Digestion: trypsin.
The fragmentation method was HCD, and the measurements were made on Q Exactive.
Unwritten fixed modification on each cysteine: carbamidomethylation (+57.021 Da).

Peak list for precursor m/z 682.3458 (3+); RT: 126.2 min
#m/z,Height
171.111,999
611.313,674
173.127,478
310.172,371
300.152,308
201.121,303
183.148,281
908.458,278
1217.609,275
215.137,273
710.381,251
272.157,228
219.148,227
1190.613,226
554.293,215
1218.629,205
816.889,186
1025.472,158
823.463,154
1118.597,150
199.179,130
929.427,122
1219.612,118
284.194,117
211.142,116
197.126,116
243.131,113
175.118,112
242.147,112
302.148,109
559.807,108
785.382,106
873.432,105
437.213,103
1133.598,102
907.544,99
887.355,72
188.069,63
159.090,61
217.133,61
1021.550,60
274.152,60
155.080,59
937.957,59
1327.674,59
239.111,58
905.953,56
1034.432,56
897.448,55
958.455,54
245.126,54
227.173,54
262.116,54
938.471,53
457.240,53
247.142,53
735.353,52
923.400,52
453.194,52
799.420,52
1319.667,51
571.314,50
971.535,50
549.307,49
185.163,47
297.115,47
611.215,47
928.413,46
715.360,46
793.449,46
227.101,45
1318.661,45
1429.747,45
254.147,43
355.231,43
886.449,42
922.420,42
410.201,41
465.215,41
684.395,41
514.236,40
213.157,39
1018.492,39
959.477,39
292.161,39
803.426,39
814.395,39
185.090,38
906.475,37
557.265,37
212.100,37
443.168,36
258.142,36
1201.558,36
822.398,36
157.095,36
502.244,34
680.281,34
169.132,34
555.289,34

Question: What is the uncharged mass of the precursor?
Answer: Subtract 1.00728 from the m/z and multiply the result by 3: 2044.016 Da.

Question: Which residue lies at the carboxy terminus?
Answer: It is lysine (K).

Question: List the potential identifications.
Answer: GLEIGM[Oxidation]THGYFLVGPFYK
Conf.: secure, 99%
Competing matches: nothing close

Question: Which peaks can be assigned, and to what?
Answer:
171.111,b2+
611.313,y5+
310.172,y2+
300.152,b3+
710.381,y6+
272.157,a3+
1190.613,y10+
554.293,y4+
816.889,y14++
823.463,y7+
302.148,int GPF
873.432,y15++
1133.598,y9+
937.957,y16++
1327.674,y11+
905.953,y16-CH4SO++
457.240,y3+
254.147,int VGP
292.161,y2-H2O+
443.168,int GM[Oxidation]TH

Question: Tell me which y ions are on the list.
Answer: y2, y3, y4, y5, y6, y7, y9, y10, y11, y14, y15 and y16.